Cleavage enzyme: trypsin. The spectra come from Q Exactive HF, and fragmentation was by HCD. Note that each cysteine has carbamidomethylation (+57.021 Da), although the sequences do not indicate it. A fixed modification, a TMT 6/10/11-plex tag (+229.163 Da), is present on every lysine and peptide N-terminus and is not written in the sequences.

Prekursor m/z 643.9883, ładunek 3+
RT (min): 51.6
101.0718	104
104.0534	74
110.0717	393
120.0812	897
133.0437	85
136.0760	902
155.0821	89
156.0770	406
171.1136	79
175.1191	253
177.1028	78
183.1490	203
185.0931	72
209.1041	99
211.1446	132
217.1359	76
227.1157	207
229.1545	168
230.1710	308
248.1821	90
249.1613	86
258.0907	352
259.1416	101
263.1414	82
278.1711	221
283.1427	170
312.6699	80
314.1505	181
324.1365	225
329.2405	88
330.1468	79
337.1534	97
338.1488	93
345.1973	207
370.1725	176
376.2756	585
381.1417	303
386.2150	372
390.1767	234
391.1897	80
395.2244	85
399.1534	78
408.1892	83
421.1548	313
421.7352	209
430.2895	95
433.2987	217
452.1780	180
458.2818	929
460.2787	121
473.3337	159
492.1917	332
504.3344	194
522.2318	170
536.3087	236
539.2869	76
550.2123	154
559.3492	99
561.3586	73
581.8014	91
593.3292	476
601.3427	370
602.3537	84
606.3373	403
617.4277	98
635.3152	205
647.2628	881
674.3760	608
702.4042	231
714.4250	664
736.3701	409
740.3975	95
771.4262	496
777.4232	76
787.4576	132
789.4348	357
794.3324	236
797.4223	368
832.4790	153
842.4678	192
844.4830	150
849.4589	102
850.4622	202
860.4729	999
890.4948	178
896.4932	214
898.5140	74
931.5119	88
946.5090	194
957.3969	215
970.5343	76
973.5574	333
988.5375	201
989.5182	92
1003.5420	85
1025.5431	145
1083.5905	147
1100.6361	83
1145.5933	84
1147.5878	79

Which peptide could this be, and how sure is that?
* DIPFSAIYFPCYAH (almost certain)

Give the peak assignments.
156.0770  y1
227.1157  y2
390.1767  y3
550.2123  y4
647.2628  y5
324.1365  y5²⁺
794.3324  y6
957.3969  y7
345.1973  b1
458.2818  b2
702.4042  b4
789.4348  b5
860.4729  b6
973.5574  b7
209.1041  y2-H2O
771.4262  b5-H2O
842.4678  b6-H2O
430.2895  a2
832.4790  a6
421.1548  int(PCY)
492.1917  int(PCYA)
110.0717  imm H
120.0812  imm F
133.0437  imm C(cam)
136.0760  imm Y
230.1710  intact tag

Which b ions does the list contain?
b1, b2, b4, b5, b6 and b7.